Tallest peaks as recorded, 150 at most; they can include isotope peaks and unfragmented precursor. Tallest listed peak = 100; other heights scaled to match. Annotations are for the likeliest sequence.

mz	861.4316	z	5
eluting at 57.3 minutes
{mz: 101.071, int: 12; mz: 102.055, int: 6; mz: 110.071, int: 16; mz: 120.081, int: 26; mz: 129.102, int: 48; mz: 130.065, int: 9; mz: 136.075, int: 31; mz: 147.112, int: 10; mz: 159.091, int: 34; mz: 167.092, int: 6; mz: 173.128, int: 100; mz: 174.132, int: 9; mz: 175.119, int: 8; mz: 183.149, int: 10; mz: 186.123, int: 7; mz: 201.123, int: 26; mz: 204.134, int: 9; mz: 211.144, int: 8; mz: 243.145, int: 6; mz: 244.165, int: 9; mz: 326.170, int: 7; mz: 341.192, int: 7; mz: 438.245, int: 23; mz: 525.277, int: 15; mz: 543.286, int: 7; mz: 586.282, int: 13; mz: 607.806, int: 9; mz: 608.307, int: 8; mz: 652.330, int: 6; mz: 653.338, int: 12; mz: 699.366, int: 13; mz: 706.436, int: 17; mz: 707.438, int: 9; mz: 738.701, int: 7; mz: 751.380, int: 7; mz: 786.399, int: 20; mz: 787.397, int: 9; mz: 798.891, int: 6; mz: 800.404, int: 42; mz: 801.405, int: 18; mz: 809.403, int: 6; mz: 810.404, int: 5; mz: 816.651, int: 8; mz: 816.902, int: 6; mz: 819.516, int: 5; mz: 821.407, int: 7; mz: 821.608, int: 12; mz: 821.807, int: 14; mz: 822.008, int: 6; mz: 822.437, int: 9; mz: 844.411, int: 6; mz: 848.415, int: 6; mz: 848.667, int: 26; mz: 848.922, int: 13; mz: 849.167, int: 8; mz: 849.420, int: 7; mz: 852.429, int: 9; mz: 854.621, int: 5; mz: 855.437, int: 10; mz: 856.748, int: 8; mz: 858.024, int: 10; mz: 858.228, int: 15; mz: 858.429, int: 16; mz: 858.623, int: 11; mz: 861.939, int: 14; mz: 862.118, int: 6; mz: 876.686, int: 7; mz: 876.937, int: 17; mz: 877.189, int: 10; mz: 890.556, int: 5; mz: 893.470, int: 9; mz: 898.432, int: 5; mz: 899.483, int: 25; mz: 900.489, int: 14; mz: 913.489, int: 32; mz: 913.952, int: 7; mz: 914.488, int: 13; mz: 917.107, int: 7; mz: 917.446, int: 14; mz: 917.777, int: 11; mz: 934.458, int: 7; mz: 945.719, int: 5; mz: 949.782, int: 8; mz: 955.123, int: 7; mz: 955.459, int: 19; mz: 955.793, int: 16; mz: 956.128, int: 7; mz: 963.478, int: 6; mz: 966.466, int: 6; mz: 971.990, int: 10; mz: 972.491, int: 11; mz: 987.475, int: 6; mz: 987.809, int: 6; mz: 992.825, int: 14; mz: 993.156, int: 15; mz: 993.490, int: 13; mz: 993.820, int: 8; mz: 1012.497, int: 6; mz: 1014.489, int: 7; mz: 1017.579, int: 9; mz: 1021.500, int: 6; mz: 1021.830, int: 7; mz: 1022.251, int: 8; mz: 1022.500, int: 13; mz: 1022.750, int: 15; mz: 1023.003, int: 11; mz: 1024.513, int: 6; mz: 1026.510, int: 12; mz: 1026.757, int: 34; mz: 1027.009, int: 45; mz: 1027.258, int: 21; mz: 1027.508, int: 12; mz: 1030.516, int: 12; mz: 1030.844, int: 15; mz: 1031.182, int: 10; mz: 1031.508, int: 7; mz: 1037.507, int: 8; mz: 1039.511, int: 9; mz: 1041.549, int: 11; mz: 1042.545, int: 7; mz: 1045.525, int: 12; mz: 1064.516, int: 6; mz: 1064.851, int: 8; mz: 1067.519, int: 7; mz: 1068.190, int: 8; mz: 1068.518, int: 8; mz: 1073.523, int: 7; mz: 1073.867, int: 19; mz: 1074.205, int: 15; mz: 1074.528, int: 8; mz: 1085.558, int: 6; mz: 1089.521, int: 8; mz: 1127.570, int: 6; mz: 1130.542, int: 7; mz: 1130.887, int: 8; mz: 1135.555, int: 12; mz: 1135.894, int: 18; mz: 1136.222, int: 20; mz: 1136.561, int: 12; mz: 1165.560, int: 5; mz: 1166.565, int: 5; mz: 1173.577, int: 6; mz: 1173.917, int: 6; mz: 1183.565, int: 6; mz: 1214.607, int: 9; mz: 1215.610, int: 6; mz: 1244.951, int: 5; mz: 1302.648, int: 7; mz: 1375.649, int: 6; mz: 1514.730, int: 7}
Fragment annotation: 147.112 y1, 204.134 y2, 341.192 y3, 438.245 y4, 525.277 y5, 653.338 y6, 800.404 y7, 913.489 y8, 1041.549 y9, 1302.648 y11, 1514.730 y13, 971.990 y17(2+), 1045.525 y18(2+), 917.107 y23(3+), 955.123 y24(3+), 992.825 y25(3+), 1030.516 y26(3+), 1073.523 y27(3+), 1135.555 y28(3+), 821.407 y35(5+), 201.123 b2, 786.399 b8, 899.483 b9, 1085.558 b10, 543.286 b10(2+), 1214.607 b11, 607.806 b11(2+), 738.701 b19(3+), 129.102 y1-H2O, 186.123 y2-H2O, 1024.513 y9-NH3, 963.478 y17-NH3(2+), 173.128 a2, 858.024 parent-NH3(5+), 243.145 int GGK, 101.071 immonium Q, 102.055 immonium E, 110.071 immonium H, 120.081 immonium F, 159.091 immonium W, 174.132 a2 isotope, 608.307 b11(2+) isotope, 787.397 b8 isotope, 801.405 y7 isotope, 821.608 y35(5+) isotope, 821.807 y35(5+) 2nd isotope, 822.008 y35(5+) 3rd isotope, 858.228 parent-NH3(5+) isotope, 858.429 parent-NH3(5+) 2nd isotope, 858.623 parent-NH3(5+) 3rd isotope, 900.489 b9 isotope, 914.488 y8 isotope, 917.446 y23(3+) isotope, 917.777 y23(3+) 2nd isotope, 955.459 y24(3+) isotope, 955.793 y24(3+) 2nd isotope, 956.128 y24(3+) 3rd isotope, 972.491 y17(2+) isotope, 993.156 y25(3+) isotope, 993.490 y25(3+) 2nd isotope, 993.820 y25(3+) 3rd isotope, 1030.844 y26(3+) isotope, 1031.182 y26(3+) 2nd isotope, 1031.508 y26(3+) 3rd isotope, 1042.545 y9 isotope, 1073.867 y27(3+) isotope, 1074.205 y27(3+) 2nd isotope, 1135.894 y28(3+) isotope, 1136.222 y28(3+) 2nd isotope, 1136.561 y28(3+) 3rd isotope, 1215.610 b11 isotope
Sequence: TVGGKEDVIWELLNH(cam)AQEHFGKDKPDNFQLFQSPHGK 30%; else TVGGKEDVIWELLNHAQEH(cam)FGKDKPDNFQLFQSPHGK 30%; else TVGGKEDVIWELLNHAQE(cam)HFGKDKPDNFQLFQSPHGK 5%

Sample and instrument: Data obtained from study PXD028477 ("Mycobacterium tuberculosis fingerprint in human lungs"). Species in the dataset: Homo sapiens and Mycobacterium tuberculosis H37Rv. Experimental condition: material: exhaled breath condensate; extract: total protein, trypsin digest. The sample was digested using trypsin. Spectra from Q Exactive HF-X.